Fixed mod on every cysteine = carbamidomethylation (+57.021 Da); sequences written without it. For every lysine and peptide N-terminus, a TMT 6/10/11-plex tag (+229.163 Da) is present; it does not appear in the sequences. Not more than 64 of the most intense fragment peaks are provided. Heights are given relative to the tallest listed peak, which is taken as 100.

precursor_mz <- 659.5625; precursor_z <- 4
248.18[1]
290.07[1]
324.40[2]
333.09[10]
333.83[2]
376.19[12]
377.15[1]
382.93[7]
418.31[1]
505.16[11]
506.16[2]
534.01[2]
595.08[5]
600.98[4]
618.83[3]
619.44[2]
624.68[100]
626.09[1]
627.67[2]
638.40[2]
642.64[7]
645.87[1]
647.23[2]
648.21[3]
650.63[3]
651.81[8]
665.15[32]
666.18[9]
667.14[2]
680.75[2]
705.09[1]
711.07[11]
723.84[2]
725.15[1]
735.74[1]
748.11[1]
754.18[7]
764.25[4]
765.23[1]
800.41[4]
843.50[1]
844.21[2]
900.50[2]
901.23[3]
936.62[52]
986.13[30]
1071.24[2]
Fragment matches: b14(2+) 936.62; y3 665.15; b15(2+) 986.13; y1 376.19; y2 505.16; y3(2+) 333.09; y3 M+1 666.18; b8(2+) 642.64; y4(2+) 382.93; y4 764.25; b11(2+) 800.41; b13(2+) 901.23; y2 M+1 506.16; y1 M+1 377.15; y4 M+1 765.23
Candidate: YRNPSNCYGEESNAVCEK - very high, 99%
Mods: only the fixed ones; Theoretical neutral mass: 2634.2208 Da; Mass error: +0.0 ppm; Matched intensity: 51%; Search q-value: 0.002; Source protein: Alpha-2-macroglobulin (A2M, Q7SIH1); Species: Bos taurus; Precursor neutral mass: 2634.221 Da; Stretches of unproven order: Y1-Y8, G9-E11, S12-N13

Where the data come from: The analysed material came from Mus musculus. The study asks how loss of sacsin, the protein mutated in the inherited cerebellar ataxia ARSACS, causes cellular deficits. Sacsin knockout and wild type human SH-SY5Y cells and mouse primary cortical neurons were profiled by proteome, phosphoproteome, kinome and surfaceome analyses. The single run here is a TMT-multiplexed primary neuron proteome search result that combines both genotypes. The enzyme used for digestion was trypsin. Method used for fragmentation: CID. MS2 resolution: low (0.5 m/z tolerance).